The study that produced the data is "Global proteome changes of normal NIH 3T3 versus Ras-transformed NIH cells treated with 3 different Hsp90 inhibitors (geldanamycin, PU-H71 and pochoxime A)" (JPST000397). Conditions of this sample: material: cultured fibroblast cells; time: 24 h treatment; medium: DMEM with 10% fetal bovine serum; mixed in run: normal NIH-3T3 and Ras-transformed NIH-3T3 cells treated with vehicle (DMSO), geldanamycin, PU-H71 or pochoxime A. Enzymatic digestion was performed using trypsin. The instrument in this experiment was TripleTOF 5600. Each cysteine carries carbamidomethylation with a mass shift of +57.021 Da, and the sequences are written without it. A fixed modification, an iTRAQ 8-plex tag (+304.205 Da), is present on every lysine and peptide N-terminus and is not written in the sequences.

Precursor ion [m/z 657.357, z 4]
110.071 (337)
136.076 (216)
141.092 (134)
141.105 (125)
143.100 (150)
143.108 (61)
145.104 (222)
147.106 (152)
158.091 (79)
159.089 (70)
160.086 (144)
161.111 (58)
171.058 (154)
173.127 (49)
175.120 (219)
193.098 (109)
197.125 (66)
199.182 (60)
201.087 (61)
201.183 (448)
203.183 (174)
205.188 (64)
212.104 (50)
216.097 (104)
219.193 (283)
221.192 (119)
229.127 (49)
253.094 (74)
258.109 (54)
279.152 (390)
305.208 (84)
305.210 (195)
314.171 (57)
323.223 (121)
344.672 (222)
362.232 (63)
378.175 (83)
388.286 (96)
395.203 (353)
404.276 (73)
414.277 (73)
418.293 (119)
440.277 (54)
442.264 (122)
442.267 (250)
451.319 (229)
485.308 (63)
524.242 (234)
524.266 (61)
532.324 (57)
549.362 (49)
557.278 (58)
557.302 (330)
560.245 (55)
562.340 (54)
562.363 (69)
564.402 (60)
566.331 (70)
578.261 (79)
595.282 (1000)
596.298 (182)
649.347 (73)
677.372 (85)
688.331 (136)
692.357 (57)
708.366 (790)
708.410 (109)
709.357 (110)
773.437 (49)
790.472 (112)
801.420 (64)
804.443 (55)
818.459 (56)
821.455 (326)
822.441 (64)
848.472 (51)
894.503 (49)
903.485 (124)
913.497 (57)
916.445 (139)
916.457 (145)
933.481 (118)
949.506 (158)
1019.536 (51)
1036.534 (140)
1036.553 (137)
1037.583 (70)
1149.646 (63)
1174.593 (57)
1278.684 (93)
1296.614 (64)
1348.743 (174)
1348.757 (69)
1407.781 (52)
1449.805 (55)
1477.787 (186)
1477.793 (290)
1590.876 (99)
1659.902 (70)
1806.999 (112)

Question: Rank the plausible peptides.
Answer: HDMLDKEISQLIAEGYR [firm, 99%]

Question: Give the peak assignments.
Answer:
| m/z | ion |
|---|---|
| 110.071 | immonium H |
| 136.076 | immonium Y |
| 158.091 | y1-NH3 |
| 175.120 | y1 |
| 201.087 | AE internal |
| 216.097 | SQ internal |
| 258.109 | AEG internal |
| 279.152 | b2²⁺ |
| 305.210 | cleaved tag |
| 314.171 | IAE internal |
| 344.672 | b3²⁺ |
| 378.175 | y3-NH3 |
| 395.203 | y3 |
| 414.277 | a1 |
| 442.264 | ISQL internal |
| 442.267 | b1 |
| 524.242 | y4 |
| 557.302 | b2 |
| 578.261 | y5-NH3 |
| 595.282 | y5 |
| 677.372 | DKE internal |
| 688.331 | b3 |
| 708.366 | y6 |
| 801.420 | b4 |
| 821.455 | y7 |
| 903.485 | b10²⁺ |
| 913.497 | y13²⁺ |
| 916.445 | b5 |
| 949.506 | y8 |
| 1036.534 | y9 |
| 1348.743 | b6 |
| 1477.793 | b7 |
| 1590.876 | b8 |
| 1659.902 | b9-H2O |

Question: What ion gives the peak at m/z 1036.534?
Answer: m/z: 1036.534 | Ion: y9 | Description: the last 9 residues (SQLIAEGYR), charge 1+

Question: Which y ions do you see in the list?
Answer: y1, y3, y4, y5, y6, y7, y8, y9 and y13.

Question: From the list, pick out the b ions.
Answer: b1, b2, b3, b4, b5, b6, b7, b8 and b10.